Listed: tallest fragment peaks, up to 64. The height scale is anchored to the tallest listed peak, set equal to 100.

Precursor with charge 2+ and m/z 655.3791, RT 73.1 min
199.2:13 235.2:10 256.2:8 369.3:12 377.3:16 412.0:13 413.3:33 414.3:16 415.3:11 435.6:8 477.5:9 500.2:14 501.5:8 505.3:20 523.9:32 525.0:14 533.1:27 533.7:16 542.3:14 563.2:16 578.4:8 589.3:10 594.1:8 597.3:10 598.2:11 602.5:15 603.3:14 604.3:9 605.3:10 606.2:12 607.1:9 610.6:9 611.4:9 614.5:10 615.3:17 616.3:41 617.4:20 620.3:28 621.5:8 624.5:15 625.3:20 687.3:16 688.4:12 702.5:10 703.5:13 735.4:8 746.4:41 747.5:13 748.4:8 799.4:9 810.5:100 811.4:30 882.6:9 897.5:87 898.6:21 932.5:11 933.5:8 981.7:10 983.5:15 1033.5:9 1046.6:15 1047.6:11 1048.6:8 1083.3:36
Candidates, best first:
1. LIE(cam)SPAPGIISR 40%
What each peak is: y8 = 810.5 | y9 = 897.5 | y10 = 1083.3 | b3 = 413.3 | y8 iso1 = 811.4 | y9 iso1 = 898.6 | y6-NH3 = 625.3 | b4 = 500.2 | y10 2+ = 542.3 | a2 = 199.2 | b5 = 597.3

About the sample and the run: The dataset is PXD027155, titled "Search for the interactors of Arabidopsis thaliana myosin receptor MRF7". The sample was prepared from Arabidopsis thaliana. Experimental condition: strain: Col-0; material: whole seedlings; genotype: wild type; treatment: GFP-Trap pull-down; time: 2 weeks; medium: half-strength MS agar; extract: GFP-Trap co-immunoprecipitate, in-gel trypsin digest. The protein sample was treated with trypsin for digestion. Mass spectrometer: LTQ Orbitrap Velos. Fragmentation method: CID. Fragment masses are of low resolution, good to about 0.5 m/z.